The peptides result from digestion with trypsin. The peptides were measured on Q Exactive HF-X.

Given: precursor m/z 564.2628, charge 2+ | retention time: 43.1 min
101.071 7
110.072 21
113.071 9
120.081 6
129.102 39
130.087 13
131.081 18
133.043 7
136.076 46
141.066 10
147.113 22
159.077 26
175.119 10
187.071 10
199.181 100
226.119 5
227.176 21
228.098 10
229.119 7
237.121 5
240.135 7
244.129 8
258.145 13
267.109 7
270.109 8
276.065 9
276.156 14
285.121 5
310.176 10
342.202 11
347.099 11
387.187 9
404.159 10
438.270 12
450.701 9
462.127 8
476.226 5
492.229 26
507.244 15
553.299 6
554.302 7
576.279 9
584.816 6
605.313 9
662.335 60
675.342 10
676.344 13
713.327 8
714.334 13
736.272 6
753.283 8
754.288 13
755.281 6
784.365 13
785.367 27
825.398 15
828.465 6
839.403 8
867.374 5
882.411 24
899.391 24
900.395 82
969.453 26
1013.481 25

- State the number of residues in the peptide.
  11 residues long.

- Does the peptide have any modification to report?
  No.

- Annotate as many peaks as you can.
  147.113 -> y1 +K; 276.156 -> y2 +E; 492.229 -> y4 +SE; 605.313 -> y5 +L; 662.335 -> y6 +G; 825.398 -> y7 +Y; 969.453 -> y9 +SG; 159.077 -> b2 +GT; 129.102 -> y1-H2O; 130.087 -> y1-NH3; 258.145 -> y2-H2O; 387.187 -> y3-H2O; 476.226 -> y9-H2O 2+; 141.066 -> b2-H2O; 228.098 -> b3-H2O; 285.121 -> b4-H2O; 131.081 -> a2; 136.076 -> imm(Y)

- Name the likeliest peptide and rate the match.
  GTSGYGLSEEK, firm
Another precursor seems to contribute: LLDAC(cam)DKYK [z=2] - 227.176 -> b2; 310.176 -> y2; 342.202 -> b3; 438.270 -> y3; 553.299 -> y4; 713.327 -> y5; 784.365 -> y6; 899.391 -> y7